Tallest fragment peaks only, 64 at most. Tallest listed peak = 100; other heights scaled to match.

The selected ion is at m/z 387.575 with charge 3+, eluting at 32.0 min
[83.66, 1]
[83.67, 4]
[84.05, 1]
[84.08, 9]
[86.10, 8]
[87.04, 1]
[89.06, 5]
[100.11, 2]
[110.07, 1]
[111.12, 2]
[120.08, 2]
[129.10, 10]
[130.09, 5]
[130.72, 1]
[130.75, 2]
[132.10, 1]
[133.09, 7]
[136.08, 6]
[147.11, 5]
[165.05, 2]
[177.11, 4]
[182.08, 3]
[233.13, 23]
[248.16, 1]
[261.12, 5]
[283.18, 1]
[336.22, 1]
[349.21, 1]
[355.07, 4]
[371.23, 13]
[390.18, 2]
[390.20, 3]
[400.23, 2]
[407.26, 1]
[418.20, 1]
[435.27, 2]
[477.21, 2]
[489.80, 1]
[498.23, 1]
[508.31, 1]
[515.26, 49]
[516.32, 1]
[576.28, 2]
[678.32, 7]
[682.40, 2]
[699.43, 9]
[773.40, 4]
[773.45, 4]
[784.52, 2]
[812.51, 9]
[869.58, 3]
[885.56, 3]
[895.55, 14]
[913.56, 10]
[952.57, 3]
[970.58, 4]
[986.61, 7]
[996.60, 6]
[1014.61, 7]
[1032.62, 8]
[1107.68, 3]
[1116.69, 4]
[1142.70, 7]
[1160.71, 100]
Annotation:
- y1, 147.11
- y2, 248.16
- y3, 349.21
- b6, 699.43
- b7, 812.51
- b8, 913.56
- b9, 1014.61
- y1-H2O, 129.10
- y1-NH3, 130.09
- b6-NH3, 682.40
- b8-H2O, 895.55
- b9-H2O, 996.60
- a7, 784.52
- a8, 885.56
- a9, 986.61
- p, 1160.71
- imm. K-NH3, 84.08
- imm. L/I, 86.10
Sequence: RRSSLVITTK (90%)
PTMs: none | Elemental formula: C49H93N17O15 | Calculated monoisotopic mass: 1159.7037 Da | Bond coverage: 4 of 9 | Neutral mass: 1159.703 Da

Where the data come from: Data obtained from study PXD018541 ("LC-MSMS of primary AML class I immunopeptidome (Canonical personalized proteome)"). The origin of the sample is Homo sapiens. The study sought tumor-specific antigens for an anti-leukemia vaccine by deep profiling of MHC class I-presented peptides from primary acute myeloid leukemia samples of 19 patients. Immunopeptidomes were searched against personalized canonical proteomes derived from each patient's RNA sequencing. One patient sample was expanded as a xenograft tumor in immunodeficient mice. Sample conditions: material: xenograft tumor from NSG mouse; clinical group: acute myeloid leukemia; extract: MHC class I peptides. No protease was used to prepare these peptides. Acquisition instrument: Q Exactive HF.